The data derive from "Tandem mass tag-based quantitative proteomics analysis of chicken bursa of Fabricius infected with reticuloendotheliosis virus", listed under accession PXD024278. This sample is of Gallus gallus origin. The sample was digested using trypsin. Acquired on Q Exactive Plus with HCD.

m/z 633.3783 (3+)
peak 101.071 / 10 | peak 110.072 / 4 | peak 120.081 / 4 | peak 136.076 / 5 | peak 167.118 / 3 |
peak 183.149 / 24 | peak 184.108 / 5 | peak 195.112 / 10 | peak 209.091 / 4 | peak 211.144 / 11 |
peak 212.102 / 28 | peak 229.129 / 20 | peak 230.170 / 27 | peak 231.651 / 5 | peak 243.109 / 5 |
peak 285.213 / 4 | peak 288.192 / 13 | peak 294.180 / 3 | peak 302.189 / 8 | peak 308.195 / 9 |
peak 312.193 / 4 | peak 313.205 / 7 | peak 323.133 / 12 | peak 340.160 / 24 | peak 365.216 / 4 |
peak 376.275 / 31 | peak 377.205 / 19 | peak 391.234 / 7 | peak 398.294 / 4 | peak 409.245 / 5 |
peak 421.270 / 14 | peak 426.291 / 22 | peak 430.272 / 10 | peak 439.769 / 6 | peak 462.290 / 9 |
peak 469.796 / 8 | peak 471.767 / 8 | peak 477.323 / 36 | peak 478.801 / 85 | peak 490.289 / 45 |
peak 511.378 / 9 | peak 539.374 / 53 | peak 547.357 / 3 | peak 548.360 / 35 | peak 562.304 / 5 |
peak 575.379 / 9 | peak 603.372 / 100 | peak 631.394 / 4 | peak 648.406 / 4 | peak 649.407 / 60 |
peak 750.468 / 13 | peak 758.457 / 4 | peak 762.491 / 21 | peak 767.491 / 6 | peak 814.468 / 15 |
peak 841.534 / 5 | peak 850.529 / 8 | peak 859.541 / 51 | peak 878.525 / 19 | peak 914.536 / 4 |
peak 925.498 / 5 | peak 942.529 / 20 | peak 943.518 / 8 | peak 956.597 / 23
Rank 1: [TMT6plex]-M[Oxidation]IIPNQPPLTATK[TMT6plex] (firm)
Calculated mass: 1897.1113 Da; Intensity explained: 85%; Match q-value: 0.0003; Source protein: Lipoma-preferred partner homolog (LPP, Q5F464); Protein positions: 166-178; Protein's organism: Gallus gallus; Observed mass: 1897.113 Da
Identified fragments:
peak 101.071 / 10 = Imm-Q | peak 110.072 / 4 = ? | peak 120.081 / 4 = ? | peak 136.076 / 5 = ? | peak 167.118 / 3 = internal-PP-CO |
peak 183.149 / 24 = internal-IP-CO | peak 184.108 / 5 = internal-PN-CO | peak 195.112 / 10 = internal-PP | peak 209.091 / 4 = ? | peak 211.144 / 11 = internal-IP |
peak 212.102 / 28 = internal-PN | peak 229.129 / 20 = ? | peak 230.170 / 27 = tag ion | peak 231.651 / 5 = ? | peak 243.109 / 5 = internal-NQ |
peak 285.213 / 4 = ? | peak 288.192 / 13 = ? | peak 294.180 / 3 = internal-PLT-H2O | peak 302.189 / 8 = ? | peak 308.195 / 9 = internal-PPL |
peak 312.193 / 4 = internal-PLT | peak 313.205 / 7 = ? | peak 323.133 / 12 = ? | peak 340.160 / 24 = internal-PNQ | peak 365.216 / 4 = ? |
peak 376.275 / 31 = y1 | peak 377.205 / 19 = b1 | peak 391.234 / 7 = ? | peak 398.294 / 4 = ? | peak 409.245 / 5 = internal-PPLT |
peak 421.270 / 14 = y6-H2O(2+) | peak 426.291 / 22 = b2-CH4SO | peak 430.272 / 10 = y6(2+) | peak 439.769 / 6 = ? | peak 462.290 / 9 = a2 |
peak 469.796 / 8 = y7-H2O(2+) | peak 471.767 / 8 = ? | peak 477.323 / 36 = y2 | peak 478.801 / 85 = y7(2+) | peak 490.289 / 45 = b2 |
peak 511.378 / 9 = ? | peak 539.374 / 53 = b3-CH4SO | peak 547.357 / 3 = ? | peak 548.360 / 35 = y3 | peak 562.304 / 5 = ? |
peak 575.379 / 9 = a3 | peak 603.372 / 100 = b3 | peak 631.394 / 4 = y4-H2O | peak 648.406 / 4 = ? | peak 649.407 / 60 = y4 |
peak 750.468 / 13 = b5-CH4SO | peak 758.457 / 4 = ? | peak 762.491 / 21 = y5 | peak 767.491 / 6 = ? | peak 814.468 / 15 = b5 |
peak 841.534 / 5 = y6-H2O | peak 850.529 / 8 = ? | peak 859.541 / 51 = y6 | peak 878.525 / 19 = b6-CH4SO | peak 914.536 / 4 = a6 |
peak 925.498 / 5 = b6-NH3 | peak 942.529 / 20 = b6 | peak 943.518 / 8 = ? | peak 956.597 / 23 = y7